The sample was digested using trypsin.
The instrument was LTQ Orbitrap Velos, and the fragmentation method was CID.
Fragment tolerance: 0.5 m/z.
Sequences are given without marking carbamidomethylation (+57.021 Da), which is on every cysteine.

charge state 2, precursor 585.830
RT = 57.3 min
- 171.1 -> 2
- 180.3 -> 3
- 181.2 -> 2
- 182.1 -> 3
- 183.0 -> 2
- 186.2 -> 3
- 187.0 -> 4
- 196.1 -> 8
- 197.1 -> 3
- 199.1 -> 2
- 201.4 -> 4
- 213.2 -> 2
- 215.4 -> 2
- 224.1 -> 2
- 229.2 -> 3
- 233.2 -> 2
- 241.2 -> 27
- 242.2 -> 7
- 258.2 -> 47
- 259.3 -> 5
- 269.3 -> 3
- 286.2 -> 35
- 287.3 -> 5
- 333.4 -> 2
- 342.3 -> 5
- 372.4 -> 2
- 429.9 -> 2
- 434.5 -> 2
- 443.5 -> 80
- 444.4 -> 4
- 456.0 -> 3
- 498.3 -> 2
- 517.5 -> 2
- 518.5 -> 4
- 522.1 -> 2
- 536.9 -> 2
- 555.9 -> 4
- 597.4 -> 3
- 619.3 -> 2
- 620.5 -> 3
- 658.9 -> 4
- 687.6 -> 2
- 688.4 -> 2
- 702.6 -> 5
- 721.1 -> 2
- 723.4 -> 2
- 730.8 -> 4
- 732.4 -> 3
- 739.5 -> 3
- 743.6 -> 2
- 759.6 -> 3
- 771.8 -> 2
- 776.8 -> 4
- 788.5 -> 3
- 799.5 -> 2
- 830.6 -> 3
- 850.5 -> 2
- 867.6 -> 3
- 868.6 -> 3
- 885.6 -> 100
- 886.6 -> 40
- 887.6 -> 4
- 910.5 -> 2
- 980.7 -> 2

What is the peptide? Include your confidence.
WVPTLGELQK
How sure: very strong
Other contenders: none close

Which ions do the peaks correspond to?
258.2 [a2], 286.2 [b2], 443.5 [y8++], 597.4 [b5], 687.6 [y6], 788.5 [y7], 867.6 [y8-H2O], 885.6 [y8], 886.6 [y8 isotope]